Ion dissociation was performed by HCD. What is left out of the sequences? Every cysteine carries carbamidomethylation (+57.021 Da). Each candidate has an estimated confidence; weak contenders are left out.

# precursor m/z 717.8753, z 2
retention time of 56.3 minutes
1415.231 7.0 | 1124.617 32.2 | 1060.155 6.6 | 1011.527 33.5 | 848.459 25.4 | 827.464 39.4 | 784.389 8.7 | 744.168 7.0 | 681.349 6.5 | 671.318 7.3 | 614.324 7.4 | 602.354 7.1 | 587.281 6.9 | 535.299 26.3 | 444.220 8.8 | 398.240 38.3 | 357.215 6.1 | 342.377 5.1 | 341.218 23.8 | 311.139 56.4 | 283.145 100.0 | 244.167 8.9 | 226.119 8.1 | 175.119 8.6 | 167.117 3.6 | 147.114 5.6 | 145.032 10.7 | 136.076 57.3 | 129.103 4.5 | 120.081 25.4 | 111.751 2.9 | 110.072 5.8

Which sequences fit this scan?
YFLYEALHGPPK (prob. 99%)

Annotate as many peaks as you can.
110.072 -> imm. H; 120.081 -> imm. F; 129.103 -> y(1)-H2O; 136.076 -> imm. Y; 147.114 -> y(1); 244.167 -> y(2); 283.145 -> a(2); 311.139 -> b(2); 341.218 -> y(3); 398.240 -> y(4); 535.299 -> y(5); 587.281 -> b(4); 848.459 -> y(8); 1011.527 -> y(9); 1124.617 -> y(10)